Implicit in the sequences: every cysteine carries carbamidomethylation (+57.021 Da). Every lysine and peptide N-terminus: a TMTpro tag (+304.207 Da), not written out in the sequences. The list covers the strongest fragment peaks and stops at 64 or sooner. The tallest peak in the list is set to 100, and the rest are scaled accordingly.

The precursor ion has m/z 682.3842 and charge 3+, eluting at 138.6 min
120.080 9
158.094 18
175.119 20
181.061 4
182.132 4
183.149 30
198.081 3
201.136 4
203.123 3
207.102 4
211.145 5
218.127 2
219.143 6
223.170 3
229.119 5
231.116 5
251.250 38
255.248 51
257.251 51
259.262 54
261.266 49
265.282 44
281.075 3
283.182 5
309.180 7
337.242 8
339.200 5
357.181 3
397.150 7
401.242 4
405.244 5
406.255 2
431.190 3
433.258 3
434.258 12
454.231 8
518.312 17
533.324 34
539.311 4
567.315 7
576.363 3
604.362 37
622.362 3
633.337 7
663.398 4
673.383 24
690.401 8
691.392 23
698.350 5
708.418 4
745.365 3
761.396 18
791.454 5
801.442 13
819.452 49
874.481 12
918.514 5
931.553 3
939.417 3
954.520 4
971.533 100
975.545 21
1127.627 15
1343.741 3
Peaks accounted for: 175.119 y1; 518.312 y4; 633.337 y5; 761.396 y6; 874.481 y7; 971.533 y8; 1127.627 y10; 434.258 b1; 533.324 b2; 604.362 b3; 691.392 b4; 819.452 b5; 918.514 b6; 975.545 b7; 158.094 y1-NH3; 673.383 b4-H2O; 801.442 b5-H2O; 576.363 a3; 663.398 a4; 791.454 a5; 183.149 internal PL-CO; 203.123 internal MV-CO; 211.145 internal PL; 229.119 internal DL; 231.116 internal MV; 339.200 internal PLQ; 454.231 internal PLQD; 567.315 internal PLQDL; 698.350 internal PLQDLM
Best candidate: EVASQVGVPLQDLMVR
Confidence: 0.99
Alternative assignments: none close
Mods: only the fixed ones; Precursor mass error: -0.2 ppm; Cleavages seen: 13 of 15; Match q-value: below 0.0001; Species: Cricetulus griseus; Measured neutral mass: 2044.131 Da; Order not fixed by the main ion series: L13-V15

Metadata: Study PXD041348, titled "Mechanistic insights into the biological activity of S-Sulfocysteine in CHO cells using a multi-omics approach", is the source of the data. Source species: Cricetulus griseus. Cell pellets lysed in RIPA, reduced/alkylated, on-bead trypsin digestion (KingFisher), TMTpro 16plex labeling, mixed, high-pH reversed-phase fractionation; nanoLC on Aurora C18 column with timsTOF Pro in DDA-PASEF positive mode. Recorded for this sample: run type: fraction series; strain: CHO-K1 GS; material: cells; extract: tryptic peptides, high pH reversed-phase fraction; fraction: fraction 3. The proteins were cleaved with trypsin. Instrument | timsTOF Pro.